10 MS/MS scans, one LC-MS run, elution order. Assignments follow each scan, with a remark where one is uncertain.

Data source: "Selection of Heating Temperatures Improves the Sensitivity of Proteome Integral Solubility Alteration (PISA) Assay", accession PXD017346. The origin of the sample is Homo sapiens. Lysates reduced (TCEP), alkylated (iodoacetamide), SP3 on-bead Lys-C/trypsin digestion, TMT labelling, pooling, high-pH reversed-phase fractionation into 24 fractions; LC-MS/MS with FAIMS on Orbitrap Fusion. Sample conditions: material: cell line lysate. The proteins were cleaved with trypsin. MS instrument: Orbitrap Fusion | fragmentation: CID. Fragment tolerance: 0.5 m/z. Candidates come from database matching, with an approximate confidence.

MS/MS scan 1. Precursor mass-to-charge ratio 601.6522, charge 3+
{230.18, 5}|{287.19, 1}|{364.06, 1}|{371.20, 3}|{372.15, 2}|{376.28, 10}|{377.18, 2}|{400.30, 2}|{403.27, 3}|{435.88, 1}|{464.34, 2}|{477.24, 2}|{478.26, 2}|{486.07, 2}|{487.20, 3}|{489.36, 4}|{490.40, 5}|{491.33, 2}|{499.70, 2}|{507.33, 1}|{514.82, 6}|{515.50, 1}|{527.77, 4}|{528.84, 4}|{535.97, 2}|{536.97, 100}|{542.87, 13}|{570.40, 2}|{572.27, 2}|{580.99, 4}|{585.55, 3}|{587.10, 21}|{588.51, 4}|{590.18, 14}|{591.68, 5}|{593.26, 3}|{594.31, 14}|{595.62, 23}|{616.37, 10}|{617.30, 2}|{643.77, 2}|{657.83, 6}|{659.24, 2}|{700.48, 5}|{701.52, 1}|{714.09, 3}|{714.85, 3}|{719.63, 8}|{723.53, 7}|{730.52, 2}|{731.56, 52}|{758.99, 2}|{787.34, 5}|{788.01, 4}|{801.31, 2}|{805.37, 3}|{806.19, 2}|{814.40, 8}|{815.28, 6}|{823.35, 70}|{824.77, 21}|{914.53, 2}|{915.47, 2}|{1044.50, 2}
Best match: (tmt)-GLSEDTTEETLK(tmt) with a sodium ion in place of a proton (+21.982 Da); the site is not settled - highly likely
Protein: Nucleolin (NCL, P19338); Measured neutral mass: 1801.935 Da
Ions assigned: y1 = 376.28, y1 iso1 = 377.18, b3 = 487.20, y2 = 489.36, y7²⁺ = 536.97, b8²⁺ = 542.87, y3 = 590.18, y8²⁺ = 594.31, precursor-H2O³⁺ = 595.62, b4 = 616.37, b4 iso1 = 617.30, b10²⁺ = 657.83, y4 = 719.63, b5 = 731.56, y11²⁺ = 758.99, b6-H2O = 814.40, b7-H2O = 915.47

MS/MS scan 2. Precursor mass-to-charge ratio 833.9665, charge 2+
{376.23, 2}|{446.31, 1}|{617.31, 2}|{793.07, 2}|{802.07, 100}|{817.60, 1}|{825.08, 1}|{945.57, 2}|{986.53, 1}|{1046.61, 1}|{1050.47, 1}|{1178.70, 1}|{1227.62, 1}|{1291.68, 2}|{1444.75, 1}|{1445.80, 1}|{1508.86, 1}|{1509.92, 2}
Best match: (tmt)-PFM(ox)TGAAEQIK(tmt) - highly likely
Theoretical neutral mass: 1665.9166 Da; Precursor mass error: +1.1 ppm; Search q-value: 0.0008; Measured neutral mass: 1665.918 Da
Ions assigned: y1 = 376.23, b10 = 1291.68

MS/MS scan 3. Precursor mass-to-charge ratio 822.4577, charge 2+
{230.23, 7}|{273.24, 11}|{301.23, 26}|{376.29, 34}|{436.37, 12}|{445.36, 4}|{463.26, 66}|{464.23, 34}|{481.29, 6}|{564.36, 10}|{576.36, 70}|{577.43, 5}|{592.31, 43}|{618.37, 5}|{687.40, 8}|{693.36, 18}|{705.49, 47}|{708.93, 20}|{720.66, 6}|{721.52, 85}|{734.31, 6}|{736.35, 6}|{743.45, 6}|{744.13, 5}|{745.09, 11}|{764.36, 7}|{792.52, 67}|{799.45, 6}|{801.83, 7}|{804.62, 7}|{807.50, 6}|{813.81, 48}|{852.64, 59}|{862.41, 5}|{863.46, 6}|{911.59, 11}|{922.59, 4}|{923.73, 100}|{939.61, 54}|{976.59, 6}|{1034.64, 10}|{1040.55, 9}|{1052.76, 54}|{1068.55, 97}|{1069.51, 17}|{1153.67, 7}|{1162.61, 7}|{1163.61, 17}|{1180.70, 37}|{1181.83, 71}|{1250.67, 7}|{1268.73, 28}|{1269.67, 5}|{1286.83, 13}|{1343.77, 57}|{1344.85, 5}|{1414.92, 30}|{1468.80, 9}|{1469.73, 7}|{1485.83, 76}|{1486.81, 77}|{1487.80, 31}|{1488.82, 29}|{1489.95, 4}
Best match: (tmt)-AYQEAFEISK(tmt) - almost certain
Theoretical neutral mass: 1642.8972 Da; Precursor mass error: +2.2 ppm; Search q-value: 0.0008; Measured neutral mass: 1642.901 Da
Ions assigned: a1 = 273.24, b1 = 301.23, y1 = 376.29, a2 = 436.37, y2-H2O = 445.36, y2 = 463.26, a3 = 564.36, y3 = 576.36, y3 iso1 = 577.43, b3 = 592.31, y4-H2O = 687.40, a4 = 693.36, y4 = 705.49, b4 = 721.52, b5 = 792.52, precursor-H2O²⁺ = 813.81, y5 = 852.64, a6 = 911.59, b6-NH3 = 922.59, y6 = 923.73, b6 = 939.61, y7-H2O = 1034.64, a7 = 1040.55, y7 = 1052.76, b7 = 1068.55, b7 iso1 = 1069.51, a8 = 1153.67, y8-H2O = 1162.61, b8-H2O or y8-NH3 = 1163.61, y8 = 1180.70, b8 = 1181.83, b9-H2O = 1250.67, b9 = 1268.73, b9 iso1 = 1269.67, y9 = 1343.77, y9 iso1 = 1344.85

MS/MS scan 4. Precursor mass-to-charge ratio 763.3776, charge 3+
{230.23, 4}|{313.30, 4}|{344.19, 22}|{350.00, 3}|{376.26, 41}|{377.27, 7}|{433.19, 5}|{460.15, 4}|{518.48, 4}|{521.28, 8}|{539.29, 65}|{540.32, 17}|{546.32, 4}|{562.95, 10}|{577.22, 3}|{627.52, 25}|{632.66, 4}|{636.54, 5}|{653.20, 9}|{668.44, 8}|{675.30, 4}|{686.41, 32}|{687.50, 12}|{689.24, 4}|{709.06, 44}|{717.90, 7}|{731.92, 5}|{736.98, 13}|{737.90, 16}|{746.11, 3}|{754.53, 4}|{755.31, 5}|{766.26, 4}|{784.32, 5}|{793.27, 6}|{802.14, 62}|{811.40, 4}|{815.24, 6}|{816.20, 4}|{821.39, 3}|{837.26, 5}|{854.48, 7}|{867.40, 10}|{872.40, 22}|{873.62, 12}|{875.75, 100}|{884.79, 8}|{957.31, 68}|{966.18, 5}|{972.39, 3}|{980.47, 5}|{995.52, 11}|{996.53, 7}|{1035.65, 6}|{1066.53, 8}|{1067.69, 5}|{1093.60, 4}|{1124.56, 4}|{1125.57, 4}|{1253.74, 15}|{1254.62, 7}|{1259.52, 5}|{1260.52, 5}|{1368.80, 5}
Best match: (tmt)-NPDD(-h2o)ITQEEYGEFYK(tmt) - about even or (tmt)-NPDDIT(-h2o)QEEYGEFYK(tmt) - less likely or (tmt)-NPD(-h2o)DITQEEYGEFYK(tmt) - less likely
Protein: Heat shock protein HSP 90-beta (HSP90AB1, P08238); Measured neutral mass: 2287.111 Da
Ions assigned (best match): b1 = 344.19, y1 = 376.26, y1 iso1 = 377.27, y2-H2O = 521.28, y2 = 539.29, y2 iso1 = 540.32, b8²⁺ = 562.95, b9²⁺ = 627.52, b4 = 653.20, y3-H2O = 668.44, y3 = 686.41, y3 iso1 = 687.50, b10²⁺ = 709.06, b5 = 766.26, b12²⁺ = 802.14, y5-H2O = 854.48, b6 = 867.40, y5 = 872.40, b13²⁺ = 875.75, b14²⁺ = 957.31, b7 = 995.52, b7 iso1 = 996.53, y6 = 1035.65, b8 = 1124.56, b9 = 1253.74, b9 iso1 = 1254.62

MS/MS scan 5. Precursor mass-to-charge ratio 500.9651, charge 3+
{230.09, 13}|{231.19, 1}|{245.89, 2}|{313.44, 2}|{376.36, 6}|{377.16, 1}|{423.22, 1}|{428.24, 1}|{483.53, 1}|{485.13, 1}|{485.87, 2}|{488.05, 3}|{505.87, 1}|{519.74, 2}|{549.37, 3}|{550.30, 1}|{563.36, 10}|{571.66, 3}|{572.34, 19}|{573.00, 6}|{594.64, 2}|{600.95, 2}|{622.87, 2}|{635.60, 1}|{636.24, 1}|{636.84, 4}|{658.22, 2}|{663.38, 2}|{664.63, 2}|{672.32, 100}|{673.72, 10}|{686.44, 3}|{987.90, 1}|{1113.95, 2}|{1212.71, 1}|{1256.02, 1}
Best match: (tmt)-AYAALAALEK(tmt) with a sodium ion in place of a proton (+21.982 Da); the site is not settled - about even
Measured neutral mass: 1499.873 Da
Ions assigned: y1 = 376.36, b8²⁺ = 488.05, y8²⁺ = 519.74, b9²⁺ = 563.36, y9²⁺ = 600.95

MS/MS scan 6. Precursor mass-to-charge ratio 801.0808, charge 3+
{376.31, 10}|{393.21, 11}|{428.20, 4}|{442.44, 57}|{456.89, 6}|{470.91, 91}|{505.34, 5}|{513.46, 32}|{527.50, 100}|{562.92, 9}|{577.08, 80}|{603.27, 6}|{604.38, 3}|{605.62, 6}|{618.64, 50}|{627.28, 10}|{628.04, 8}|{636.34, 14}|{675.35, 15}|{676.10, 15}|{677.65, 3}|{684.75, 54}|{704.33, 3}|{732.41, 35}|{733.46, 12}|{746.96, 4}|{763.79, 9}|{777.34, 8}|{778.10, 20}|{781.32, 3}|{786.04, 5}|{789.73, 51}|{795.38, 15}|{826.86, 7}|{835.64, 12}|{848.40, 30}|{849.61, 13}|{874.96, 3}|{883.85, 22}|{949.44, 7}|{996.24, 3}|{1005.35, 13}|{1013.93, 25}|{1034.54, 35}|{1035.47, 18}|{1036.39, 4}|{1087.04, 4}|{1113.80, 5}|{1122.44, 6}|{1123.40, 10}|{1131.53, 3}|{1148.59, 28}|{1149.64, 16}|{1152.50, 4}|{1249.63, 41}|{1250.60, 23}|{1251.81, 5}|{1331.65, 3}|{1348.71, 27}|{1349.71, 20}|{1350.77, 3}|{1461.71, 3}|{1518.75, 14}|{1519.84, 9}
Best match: (tmt)-YPIEHGIITNWDD(-h2o)MEK(tmt) - more likely than not or (tmt)-YPIEHGIITNWD(-h2o)DMEK(tmt) - less likely
Measured neutral mass: 2400.221 Da
Ions assigned (best match): y1 = 376.31, b1 = 393.21, y2 = 505.34, b8²⁺ = 577.08, b3 = 603.27, b3 iso1 = 604.38, b9-H2O²⁺ = 618.64, b9²⁺ = 627.28, y3 = 636.34, b10-H2O²⁺ = 675.35, b10²⁺ = 684.75, b4 = 732.41, y4 = 733.46, b11²⁺ = 777.34, precursor-H2O³⁺ = 795.38, y12²⁺ = 835.64, y5 = 848.40, b13²⁺ = 883.85, y15-H2O²⁺ = 996.24, y15²⁺ = 1005.35, b15²⁺ = 1013.93, y6 = 1034.54, y6 iso1 = 1035.47, y7-NH3 = 1131.53, y7 = 1148.59, y7 iso1 = 1149.64, y8 = 1249.63, y8 iso1 = 1250.60

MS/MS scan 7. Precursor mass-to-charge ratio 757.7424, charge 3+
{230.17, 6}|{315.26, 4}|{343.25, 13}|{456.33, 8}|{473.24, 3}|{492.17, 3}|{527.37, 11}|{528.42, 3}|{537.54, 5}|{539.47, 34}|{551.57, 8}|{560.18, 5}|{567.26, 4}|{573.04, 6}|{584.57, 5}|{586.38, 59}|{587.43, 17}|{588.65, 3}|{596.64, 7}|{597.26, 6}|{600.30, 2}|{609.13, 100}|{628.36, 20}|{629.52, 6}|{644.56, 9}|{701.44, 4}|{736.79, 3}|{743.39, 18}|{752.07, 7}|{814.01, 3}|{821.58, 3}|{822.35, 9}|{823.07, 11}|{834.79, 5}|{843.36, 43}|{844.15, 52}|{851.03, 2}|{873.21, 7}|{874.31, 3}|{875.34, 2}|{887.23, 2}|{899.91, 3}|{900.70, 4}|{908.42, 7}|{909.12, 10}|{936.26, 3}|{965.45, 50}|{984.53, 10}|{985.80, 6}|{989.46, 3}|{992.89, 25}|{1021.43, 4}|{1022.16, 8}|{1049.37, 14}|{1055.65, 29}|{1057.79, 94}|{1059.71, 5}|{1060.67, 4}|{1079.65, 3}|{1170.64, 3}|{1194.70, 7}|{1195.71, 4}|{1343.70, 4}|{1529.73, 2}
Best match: (tmt)-ILATPPQEDAPSVDIANIR + a sodium ion in place of a proton (+21.982 Da) (site open) - highly likely
Protein: Transketolase (TKT, P29401); Measured neutral mass: 2270.205 Da
Ions assigned: a1 = 315.26, b1 = 343.25, b2 = 456.33, y4 = 473.24, b3 = 527.37, y5 = 586.38, y5 iso1 = 587.43, b9²⁺ = 609.13, b4 = 628.36, b4 iso1 = 629.52, b10²⁺ = 644.56, y6 = 701.44, y15²⁺ = 822.35, b14²⁺ = 843.36, y16²⁺ = 873.21, y17²⁺ = 908.42, y18²⁺ = 965.45, y9 = 984.53, b17²⁺ = 992.89, b18²⁺ = 1049.37, y10 = 1055.65, b8 = 1079.65, y14-NH3 = 1529.73

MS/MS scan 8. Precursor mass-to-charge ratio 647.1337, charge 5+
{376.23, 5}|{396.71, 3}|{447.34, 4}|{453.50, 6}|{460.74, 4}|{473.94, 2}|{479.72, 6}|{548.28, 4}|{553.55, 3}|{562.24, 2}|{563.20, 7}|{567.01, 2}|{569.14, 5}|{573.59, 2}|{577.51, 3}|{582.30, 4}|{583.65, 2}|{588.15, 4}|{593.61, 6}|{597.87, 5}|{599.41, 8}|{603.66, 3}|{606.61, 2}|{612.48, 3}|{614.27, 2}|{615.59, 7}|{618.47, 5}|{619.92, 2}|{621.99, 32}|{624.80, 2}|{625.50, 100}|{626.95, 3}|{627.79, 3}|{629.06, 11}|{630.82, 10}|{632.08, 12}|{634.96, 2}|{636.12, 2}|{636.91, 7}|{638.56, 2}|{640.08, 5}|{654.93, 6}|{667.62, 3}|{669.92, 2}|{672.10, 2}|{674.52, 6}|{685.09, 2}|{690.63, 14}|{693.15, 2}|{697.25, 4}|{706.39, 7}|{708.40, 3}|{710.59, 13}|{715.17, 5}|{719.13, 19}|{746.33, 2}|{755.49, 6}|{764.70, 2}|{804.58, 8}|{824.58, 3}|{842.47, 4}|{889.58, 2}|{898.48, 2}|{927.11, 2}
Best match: (tmt)-HTGPGILSMANAGPNT(-h2o)NGSQFFIC(cam)TAK(tmt) - about even or (tmt)-HTGPGILSMANAGPNTNGS(-h2o)QFFIC(cam)TAK(tmt) - less likely or (tmt)-HTGPGILSMANAGPNTNGSQFFIC(cam)T(-h2o)AK(tmt) - less likely
Protein: Peptidyl-prolyl cis-trans isomerase A (PPIA, P62937); Measured neutral mass: 3230.632 Da
Ions assigned (best match): y1 = 376.23, y2 = 447.34, y3 = 548.28, b12²⁺ = 690.63, y4 = 708.40, b13²⁺ = 719.13, y14²⁺ = 898.48

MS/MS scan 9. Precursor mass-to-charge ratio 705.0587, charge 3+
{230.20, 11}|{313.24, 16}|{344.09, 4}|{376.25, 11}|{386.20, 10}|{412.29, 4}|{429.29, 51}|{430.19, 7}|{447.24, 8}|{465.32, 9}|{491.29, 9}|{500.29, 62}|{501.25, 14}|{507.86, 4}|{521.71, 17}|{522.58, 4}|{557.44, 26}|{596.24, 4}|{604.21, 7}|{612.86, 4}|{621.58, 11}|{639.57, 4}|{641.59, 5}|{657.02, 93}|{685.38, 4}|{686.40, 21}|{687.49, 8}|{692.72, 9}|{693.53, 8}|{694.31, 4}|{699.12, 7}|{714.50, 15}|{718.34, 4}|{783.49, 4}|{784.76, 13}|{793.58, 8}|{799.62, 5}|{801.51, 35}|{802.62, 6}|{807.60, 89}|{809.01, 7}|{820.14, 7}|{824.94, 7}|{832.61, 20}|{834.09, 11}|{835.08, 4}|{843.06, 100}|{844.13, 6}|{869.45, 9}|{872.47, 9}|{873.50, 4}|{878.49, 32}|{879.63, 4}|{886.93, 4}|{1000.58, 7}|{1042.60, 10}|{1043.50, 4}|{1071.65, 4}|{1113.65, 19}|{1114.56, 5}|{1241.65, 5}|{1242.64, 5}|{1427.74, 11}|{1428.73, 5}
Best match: none found
Measured neutral mass: 2112.154 Da

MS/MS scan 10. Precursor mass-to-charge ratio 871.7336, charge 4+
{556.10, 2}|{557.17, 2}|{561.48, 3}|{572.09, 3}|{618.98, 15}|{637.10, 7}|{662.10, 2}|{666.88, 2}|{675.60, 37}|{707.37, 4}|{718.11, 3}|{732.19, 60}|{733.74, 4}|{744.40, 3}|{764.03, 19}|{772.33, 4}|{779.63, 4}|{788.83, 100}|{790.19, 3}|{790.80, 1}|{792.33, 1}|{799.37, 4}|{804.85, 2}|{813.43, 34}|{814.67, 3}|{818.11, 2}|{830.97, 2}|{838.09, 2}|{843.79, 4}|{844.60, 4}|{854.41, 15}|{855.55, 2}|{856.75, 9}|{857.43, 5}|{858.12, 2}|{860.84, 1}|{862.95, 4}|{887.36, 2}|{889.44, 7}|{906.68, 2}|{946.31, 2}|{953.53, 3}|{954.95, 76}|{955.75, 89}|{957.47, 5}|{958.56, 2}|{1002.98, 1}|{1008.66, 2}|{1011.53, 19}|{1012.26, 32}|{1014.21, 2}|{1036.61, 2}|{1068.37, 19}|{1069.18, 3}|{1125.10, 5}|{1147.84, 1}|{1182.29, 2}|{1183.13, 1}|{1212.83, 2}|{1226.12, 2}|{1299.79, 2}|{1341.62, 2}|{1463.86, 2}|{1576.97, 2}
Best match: (tmt)-HIAQLAGNSDLILPVPAFNVINGGSHAGN(deam)K(tmt) - about even or (tmt)-HIAQLAGNSDLILPVPAFNVIN(deam)GGSHAGNK(tmt) - less likely
Measured neutral mass: 3482.905 Da
Ions assigned (best match): b9²⁺ = 561.48, b10²⁺ = 618.98, y17³⁺ = 637.10, b11²⁺ = 675.60, b12²⁺ = 732.19, y13-H2O²⁺ = 764.03, b13²⁺ or y21³⁺ = 788.83, y15²⁺ = 856.75, y16²⁺ = 906.68, y17²⁺ = 954.95, y8 = 957.47, y8 iso1 = 958.56, y18²⁺ = 1011.53, y19²⁺ = 1068.37, y21²⁺ = 1182.29